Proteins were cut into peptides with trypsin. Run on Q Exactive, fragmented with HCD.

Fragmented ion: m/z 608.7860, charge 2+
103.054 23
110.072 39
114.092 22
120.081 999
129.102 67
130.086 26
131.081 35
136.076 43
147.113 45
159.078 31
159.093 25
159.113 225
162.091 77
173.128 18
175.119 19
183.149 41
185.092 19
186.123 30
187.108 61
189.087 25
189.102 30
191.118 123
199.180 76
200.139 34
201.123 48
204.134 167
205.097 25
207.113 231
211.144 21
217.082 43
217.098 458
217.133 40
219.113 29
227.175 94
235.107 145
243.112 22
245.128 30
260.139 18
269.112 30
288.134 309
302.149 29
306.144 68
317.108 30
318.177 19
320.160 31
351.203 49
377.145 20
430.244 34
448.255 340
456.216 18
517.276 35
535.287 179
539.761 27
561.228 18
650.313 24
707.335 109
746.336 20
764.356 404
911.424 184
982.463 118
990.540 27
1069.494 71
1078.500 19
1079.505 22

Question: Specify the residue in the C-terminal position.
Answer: The residue is lysine (K).

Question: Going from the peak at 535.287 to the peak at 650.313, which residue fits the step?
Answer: Spacing 115.026 -> aspartate (D), residue mass 115.027.

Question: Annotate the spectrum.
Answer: 120.081: imm(F) | 129.102: y1-H2O | 130.086: y1-NH3 | 131.081: int SA-CO | 147.113: y1 | 159.078: int SA | 185.092: int SP | 186.123: y2-H2O | 187.108: y2-NH3 | 191.118: int AF-CO | 204.134: y2 | 205.097: int FG | 207.113: a2 | 217.098: b2-H2O | 217.133: int PF-CO | 219.113: int AF | 235.107: b2 | 245.128: int PF | 288.134: b3-H2O | 302.149: int PFG | 306.144: b3 | 317.108: int GGDS | 351.203: y3 | 377.145: int FGGD | 430.244: y4-H2O | 448.255: y4 | 456.216: y9++ | 517.276: y5-H2O | 535.287: y5 | 650.313: y6 | 707.335: y7 | 764.356: y8 | 911.424: y9 | 982.463: y10 | 1069.494: y11

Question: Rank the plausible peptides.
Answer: {"FSAFGGDSPFGK": "99%"}

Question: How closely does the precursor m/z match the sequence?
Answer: Error in ppm: +1.2 (calculated m/z 608.7853).